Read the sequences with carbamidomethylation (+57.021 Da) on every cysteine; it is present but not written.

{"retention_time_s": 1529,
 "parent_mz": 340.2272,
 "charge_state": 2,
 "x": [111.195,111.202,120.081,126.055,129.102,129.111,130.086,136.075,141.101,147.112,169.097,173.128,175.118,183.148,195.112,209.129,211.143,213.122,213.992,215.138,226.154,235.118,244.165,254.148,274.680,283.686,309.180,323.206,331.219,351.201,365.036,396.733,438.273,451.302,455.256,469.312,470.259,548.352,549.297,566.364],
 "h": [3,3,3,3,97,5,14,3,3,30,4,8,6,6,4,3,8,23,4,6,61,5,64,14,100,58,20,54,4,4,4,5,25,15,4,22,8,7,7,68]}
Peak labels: 129.102 = y1-H2O, 130.086 = y1-NH3, 147.112 = y1, 183.148 = a2, 211.143 = b2, 226.154 = y2-H2O, 244.165 = y2, 283.686 = y5^2, 323.206 = y3-H2O, 331.219 = p-H2O^2, 451.302 = y4-H2O, 469.312 = y4, 566.364 = y5
Top hit: LPKPPK
Confidence: 80%
Other possibilities: IPKPPK (15%)
I/L variants: identical fragment masses.
Precursor neutral mass: 678.440 Da

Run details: The sample was prepared from Homo sapiens. Acquired with HCD fragmentation.